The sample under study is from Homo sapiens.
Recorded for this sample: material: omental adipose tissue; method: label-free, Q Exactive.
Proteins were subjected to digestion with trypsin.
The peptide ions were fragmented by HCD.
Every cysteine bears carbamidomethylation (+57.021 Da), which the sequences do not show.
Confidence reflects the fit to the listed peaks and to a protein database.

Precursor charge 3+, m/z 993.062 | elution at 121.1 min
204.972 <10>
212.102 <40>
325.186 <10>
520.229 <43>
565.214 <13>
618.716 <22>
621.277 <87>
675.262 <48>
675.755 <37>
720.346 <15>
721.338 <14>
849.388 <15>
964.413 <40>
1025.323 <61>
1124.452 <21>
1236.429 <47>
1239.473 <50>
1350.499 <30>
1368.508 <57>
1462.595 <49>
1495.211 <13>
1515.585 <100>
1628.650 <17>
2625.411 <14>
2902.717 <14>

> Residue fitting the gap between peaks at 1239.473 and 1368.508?
Gap: 129.035 | Match: glutamate (E) | Residue mass: 129.043

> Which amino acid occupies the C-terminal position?
R = arginine.

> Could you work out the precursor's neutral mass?
It is 2976.164 Da, since (m/z − 1.00728) × 3 gives that value.

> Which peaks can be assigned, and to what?
520.229 -> y(4); 621.277 -> y(5); 720.346 -> y(6); 849.388 -> y(7); 964.413 -> y(8); 1124.452 -> y(9); 1239.473 -> y(10); 1368.508 -> y(11); 1515.585 -> y(12); 1025.323 -> b(9); 1236.429 -> b(11); 618.716 -> b(11)++; 675.262 -> b(12)++; 1462.595 -> b(13); 1350.499 -> y(11)-H2O; 675.755 -> y(11)-H2O++; 212.102 -> internal PN; 325.186 -> internal PNL

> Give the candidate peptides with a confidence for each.
KCDCSGN[Deamidated]SDPNLIFEDCDEVTGQCR
Certainty: high

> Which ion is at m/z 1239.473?
m/z 1239.473, ion y(10), the last 10 residues (DCDEVTGQCR), charge 1+.

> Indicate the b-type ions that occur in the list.
b9, b11, b12 and b13.

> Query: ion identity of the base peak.
Identity of m/z 1515.585: y(12) - the last 12 residues (FEDCDEVTGQCR), charge 1+.